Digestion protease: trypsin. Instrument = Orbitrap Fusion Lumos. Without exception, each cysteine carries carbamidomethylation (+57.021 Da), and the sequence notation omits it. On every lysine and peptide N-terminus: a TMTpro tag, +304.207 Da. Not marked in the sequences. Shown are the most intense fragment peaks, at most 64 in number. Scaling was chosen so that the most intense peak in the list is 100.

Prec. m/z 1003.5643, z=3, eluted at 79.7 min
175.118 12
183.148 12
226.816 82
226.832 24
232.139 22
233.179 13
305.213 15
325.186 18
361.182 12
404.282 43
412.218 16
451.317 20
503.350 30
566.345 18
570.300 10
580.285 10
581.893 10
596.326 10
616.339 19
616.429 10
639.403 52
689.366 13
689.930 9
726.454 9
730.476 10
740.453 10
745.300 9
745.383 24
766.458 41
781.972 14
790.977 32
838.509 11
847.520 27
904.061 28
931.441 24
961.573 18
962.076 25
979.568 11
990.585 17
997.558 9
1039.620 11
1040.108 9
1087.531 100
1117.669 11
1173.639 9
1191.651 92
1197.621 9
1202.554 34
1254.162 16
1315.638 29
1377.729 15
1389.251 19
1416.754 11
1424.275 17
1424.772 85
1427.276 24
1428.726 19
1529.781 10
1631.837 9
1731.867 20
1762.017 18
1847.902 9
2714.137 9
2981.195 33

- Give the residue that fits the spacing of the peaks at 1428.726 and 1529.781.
  Observed difference: 101.055. Matching residue: threonine (T). Residue mass: 101.048.

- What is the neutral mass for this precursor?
  In daltons, 3007.671, from (m/z − 1.00728) × 3.

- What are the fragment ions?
  y1+ (175.118) | y2+ (232.139) | y3+ (361.182) | y6+ (616.339) | y7+ (745.383) | y9+ (931.441) | y11+ (1087.531) | y12+ (1202.554) | y13+ (1315.638) | y14+ (1428.726) | y15+ (1529.781) | y17+ (1731.867) | b1+ (404.282) | b2+ (503.350) | b3+ (616.429) | b4+ (730.476) | b5++ (581.893) | b6++ (639.403) | b7++ (689.930) | b8++ (740.453) | b9++ (790.977) | b10++ (847.520) | b11++ (904.061) | b12++ (961.573) | b14++ (1039.620) | b9-H2O++ (781.972) | b10-H2O++ (838.509) | parent-H2O+++ (997.558) | tag ion (305.213) | b12++ 13C (962.076)

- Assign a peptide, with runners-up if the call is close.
  VVINKDTTTIIDGVGEEAAIQ(+0.98)GR
Match probability: 99%